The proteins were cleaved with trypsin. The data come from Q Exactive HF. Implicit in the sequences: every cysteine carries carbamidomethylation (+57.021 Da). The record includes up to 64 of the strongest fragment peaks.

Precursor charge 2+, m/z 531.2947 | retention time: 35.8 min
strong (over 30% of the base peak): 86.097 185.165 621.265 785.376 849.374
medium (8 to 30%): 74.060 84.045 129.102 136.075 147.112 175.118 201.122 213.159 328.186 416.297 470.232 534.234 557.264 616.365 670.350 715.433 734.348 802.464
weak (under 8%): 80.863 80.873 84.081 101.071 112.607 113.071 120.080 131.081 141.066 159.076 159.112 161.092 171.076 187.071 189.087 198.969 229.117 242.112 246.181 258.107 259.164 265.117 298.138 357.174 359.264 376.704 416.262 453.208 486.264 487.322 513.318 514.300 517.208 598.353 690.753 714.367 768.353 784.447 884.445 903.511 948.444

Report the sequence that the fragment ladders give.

The precursor m/z of 531.2947 at charge 2+ translates to a neutral mass of 1060.575 Da.

Stepping through the y ions from the C-terminus, beginning from water plus a proton (19.018):
y1 147.112: +128.094 = K
y2 246.181: +99.069 = V
y3 359.264: +113.083 = L/I
y4 487.322: +128.058 = Q
y5 616.365: +129.043 = E
y6 715.433: +99.068 = V
y7 802.464: +87.031 = S
y8 903.511: +101.047 = T
Step from the final y ion to the whole peptide (MH+): 158.07 = tentatively A + S, or G + T, order unknown

Sequence with mass gaps: [158.07 Da]TSVEQLVK. Each L may be isoleucine.

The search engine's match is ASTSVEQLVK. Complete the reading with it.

158.07: AS, 158.069 by calculation
The whole peptide comes to 1060.576 Da, against 1060.575 measured.

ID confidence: secure
What each peak is:
74.060  immonium T
84.045  immonium E-H2O
84.081  immonium K-NH3
86.097  immonium L/I
101.071  immonium Q
129.102  y1-H2O+
131.081  a2+
141.066  b2-H2O+
147.112  y1+
159.076  b2+
242.112  b3-H2O+
246.181  y2+
357.174  int(VEQ)
359.264  y3+
487.322  y4+
598.353  y5-H2O+
616.365  y5+
715.433  y6+
784.447  y7-H2O+
802.464  y7+
903.511  y8+
Likely co-fragmented peptide: LVDISPM(ox)DR, 2+, precursor 531.27. Ions: y1+ 175.118, b2+ 213.159, b3+ 328.186, y4+ 534.234, y5+ 621.265, y6+ 734.348, y7+ 849.374, y8+ 948.444